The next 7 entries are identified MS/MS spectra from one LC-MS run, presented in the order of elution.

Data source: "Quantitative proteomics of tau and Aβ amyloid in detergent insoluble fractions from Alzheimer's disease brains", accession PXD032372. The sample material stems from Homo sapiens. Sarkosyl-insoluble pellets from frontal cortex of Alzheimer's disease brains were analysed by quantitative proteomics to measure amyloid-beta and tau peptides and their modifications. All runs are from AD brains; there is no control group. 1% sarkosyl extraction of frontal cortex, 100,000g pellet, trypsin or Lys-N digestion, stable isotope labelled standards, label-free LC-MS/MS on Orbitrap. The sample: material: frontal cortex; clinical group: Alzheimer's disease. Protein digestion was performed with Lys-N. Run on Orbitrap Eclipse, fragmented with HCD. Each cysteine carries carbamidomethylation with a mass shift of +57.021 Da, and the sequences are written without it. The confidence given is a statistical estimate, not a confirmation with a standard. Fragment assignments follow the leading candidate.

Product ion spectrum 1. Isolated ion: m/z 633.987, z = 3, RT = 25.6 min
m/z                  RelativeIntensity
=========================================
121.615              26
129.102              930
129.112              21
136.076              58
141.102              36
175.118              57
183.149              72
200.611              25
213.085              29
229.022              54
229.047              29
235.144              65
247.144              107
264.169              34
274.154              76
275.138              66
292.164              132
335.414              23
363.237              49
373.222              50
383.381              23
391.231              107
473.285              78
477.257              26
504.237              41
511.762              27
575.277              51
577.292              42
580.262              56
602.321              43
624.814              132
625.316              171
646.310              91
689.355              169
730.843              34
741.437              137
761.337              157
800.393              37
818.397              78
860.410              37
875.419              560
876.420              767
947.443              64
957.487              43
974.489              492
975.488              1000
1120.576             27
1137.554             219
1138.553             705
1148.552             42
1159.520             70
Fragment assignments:
  504.24 y4+
  575.28 y5+
  646.31 y6+
  761.34 y7+
  860.41 y8+
  947.44 y9+
  1159.52 y11+
  580.26 y11++
  741.44 b7+
  477.26 b9++
  511.76 b10-H2O++
  129.11 imm. R
First choice: KRAVASQPDSVDAAERAE
Estimated confidence: 90%
Lower-ranked matches: -
Explained intensity: 10%
Residues whose order the peaks leave open: K1-Q7, P8-D9, E15-E18
Another precursor seems to contribute: KYVGESEANIR/2 at m/z 633.33, with y1+ 175.12, b2+ 292.16, b3+ 391.23, y4+ 473.29, b5+ 577.29, y5+ 602.32, y6+ 689.36, y7+ 818.40, y8+ 875.42, y9+ 974.49, y10+ 1137.55

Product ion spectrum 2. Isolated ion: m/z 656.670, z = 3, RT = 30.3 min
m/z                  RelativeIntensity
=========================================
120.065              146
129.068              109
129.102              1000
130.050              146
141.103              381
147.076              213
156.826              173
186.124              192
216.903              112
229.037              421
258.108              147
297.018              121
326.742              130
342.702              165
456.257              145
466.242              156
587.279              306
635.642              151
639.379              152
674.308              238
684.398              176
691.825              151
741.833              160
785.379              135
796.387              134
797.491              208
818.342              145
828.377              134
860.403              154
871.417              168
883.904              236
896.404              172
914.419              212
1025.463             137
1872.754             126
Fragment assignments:
  120.07 y1+
  456.26 y4+
  785.38 y7+
  914.42 y8+
  684.40 b6+
  342.70 b6++
  797.49 b7+
  896.40 y8-H2O+
  1025.46 y9-NH3+
  741.83 y13-NH3++
  466.24 int AEHK
First choice: KVIQQSLEQEEAEHKAT
Estimated confidence: 90%
Lower-ranked matches: -
Explained intensity: 26%
Residues whose order the peaks leave open: K1-S6, E8-Q9, E11-E13, H14-A16

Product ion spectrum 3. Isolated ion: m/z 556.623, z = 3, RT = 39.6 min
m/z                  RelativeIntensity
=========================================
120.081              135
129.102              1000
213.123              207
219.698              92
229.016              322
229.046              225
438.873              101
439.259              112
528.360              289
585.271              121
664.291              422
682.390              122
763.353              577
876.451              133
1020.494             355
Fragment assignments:
  664.29 y6+
  763.35 y7+
  876.45 y8+
  1020.49 y10+
First choice: KYDLKGSLVSREASD
Estimated confidence: 90%
Lower-ranked matches: -
Explained intensity: 35%
Residues whose order the peaks leave open: K1-K5, G6-S7, S10-D15

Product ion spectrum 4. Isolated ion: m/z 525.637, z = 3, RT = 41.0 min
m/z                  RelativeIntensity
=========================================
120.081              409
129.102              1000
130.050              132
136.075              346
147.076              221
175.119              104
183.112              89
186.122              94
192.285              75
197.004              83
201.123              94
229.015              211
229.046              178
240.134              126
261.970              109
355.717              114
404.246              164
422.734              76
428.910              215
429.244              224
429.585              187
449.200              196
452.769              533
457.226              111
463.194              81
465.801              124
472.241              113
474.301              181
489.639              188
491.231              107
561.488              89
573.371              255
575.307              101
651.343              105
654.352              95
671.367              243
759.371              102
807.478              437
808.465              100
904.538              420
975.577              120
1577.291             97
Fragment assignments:
  175.12 y1+
  474.30 y4+
  573.37 y5+
  355.72 y6++
  807.48 y7+
  404.25 y7++
  904.54 y8+
  452.77 y8++
  975.58 y9+
  671.37 b7+
  183.11 b2-NH3+
  654.35 b7-NH3+
First choice: KADLATAPPHVTVVR
Estimated confidence: 99%
Lower-ranked matches: -
Explained intensity: 34%
Residues whose order the peaks leave open: K1-T6, T12-V14

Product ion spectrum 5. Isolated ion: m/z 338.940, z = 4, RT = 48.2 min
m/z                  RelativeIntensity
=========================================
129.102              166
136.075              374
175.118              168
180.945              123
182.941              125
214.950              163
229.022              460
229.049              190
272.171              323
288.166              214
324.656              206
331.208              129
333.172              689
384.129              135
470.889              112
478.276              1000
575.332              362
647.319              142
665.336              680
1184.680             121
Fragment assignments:
  478.28 y4+
  575.33 y5+
  288.17 y5++
  665.34 b7+
  333.17 b7++
  647.32 b7-H2O+
  324.66 b7-NH3++
First choice: KGHAVGDIPGVRF
Estimated confidence: 90%
Lower-ranked matches: -
Explained intensity: 56%
Residues whose order the peaks leave open: K1-D7, G10-F13

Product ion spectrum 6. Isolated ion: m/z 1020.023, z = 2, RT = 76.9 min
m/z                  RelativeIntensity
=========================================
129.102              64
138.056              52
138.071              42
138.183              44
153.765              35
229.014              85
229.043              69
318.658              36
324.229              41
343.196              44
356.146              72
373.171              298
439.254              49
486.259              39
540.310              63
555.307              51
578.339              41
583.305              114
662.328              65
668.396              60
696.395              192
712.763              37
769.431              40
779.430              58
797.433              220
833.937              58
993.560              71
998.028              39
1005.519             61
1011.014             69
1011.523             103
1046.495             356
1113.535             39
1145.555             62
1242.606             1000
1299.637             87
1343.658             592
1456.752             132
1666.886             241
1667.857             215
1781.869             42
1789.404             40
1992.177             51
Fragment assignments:
  662.33 y5+
  1046.50 y9+
  1145.56 y10+
  1242.61 y11+
  1343.66 y12+
  1456.75 y13+
  1666.89 y15+
  833.94 y15++
  373.17 b3+
  583.31 b5+
  696.40 b6+
  797.43 b7+
  993.56 b9+
  356.15 b3-NH3+
  779.43 b7-H2O+
  668.40 a6+
  1011.01 precursor-H2O++
  1011.52 precursor-NH3++
  324.23 int PLL
  439.25 int DPLL
First choice: KEDPLLTPVPASENPFRE
Estimated confidence: 90%
Lower-ranked matches: -
Explained intensity: 75%
Residues whose order the peaks leave open: K1-D3, P4-L5, P10-E13, N14-E18

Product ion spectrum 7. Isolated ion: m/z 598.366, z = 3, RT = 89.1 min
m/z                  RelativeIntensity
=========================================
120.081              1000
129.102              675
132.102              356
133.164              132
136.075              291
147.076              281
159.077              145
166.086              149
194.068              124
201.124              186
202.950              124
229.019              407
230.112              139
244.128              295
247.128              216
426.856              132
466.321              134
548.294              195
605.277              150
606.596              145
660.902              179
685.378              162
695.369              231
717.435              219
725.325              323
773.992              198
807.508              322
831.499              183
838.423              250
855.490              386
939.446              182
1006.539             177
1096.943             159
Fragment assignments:
  132.10 y1+
  247.13 y2+
  855.49 b8+
  660.90 b12++
  773.99 b14++
  831.50 b15++
First choice: KIKAAVEDPRVLLLDL
Estimated confidence: 90%
Lower-ranked matches: -
Explained intensity: 18%
Residues whose order the peaks leave open: K1-D8, P9-L12